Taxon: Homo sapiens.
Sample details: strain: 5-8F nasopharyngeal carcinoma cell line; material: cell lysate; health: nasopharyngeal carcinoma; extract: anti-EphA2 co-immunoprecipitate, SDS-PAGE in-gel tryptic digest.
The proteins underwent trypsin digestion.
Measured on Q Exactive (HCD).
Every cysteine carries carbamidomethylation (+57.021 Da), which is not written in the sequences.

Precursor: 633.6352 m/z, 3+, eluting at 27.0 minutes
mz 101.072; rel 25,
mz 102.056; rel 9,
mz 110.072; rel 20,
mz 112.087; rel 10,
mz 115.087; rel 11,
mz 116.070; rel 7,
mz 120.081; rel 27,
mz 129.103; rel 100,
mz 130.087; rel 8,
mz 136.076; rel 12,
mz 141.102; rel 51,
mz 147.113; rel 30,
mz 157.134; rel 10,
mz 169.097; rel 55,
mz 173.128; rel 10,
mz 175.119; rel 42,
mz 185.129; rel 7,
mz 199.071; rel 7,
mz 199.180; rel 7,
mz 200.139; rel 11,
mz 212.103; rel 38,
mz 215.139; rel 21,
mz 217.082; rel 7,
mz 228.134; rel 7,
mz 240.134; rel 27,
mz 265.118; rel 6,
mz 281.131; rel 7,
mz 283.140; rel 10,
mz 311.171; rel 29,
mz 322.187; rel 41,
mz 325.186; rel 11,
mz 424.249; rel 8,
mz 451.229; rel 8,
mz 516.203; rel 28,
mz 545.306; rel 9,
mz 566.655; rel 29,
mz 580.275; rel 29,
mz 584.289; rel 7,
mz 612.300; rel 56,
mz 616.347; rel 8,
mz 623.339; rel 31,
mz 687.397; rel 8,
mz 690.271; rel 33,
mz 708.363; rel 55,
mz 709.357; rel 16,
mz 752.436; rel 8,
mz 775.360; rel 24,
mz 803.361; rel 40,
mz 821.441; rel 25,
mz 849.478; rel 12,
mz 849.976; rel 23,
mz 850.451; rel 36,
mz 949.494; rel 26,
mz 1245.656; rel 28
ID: RDEDSSLM(+15.99)QLKEEFR - very strong
Molecular formula: C78H127N23O30S
Calculated monoisotopic mass: 1897.8840 Da
Share of listed intensity explained: 39%
Bonds covered: 10 of 14
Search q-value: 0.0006
Neutral mass: 1897.884 Da
Fragment ions: 101.072 -> Q immonium | 102.056 -> E immonium | 112.087 -> R-NH3 immonium | 120.081 -> F immonium | 175.119 -> y1 | 322.187 -> y2 | 451.229 -> y3 | 516.203 -> b4 | 580.275 -> y4 | 612.300 -> precursor-CH4SO+++ | 690.271 -> b6 | 708.363 -> y5 | 775.360 -> a7 | 803.361 -> b7 | 821.441 -> y6 | 949.494 -> y7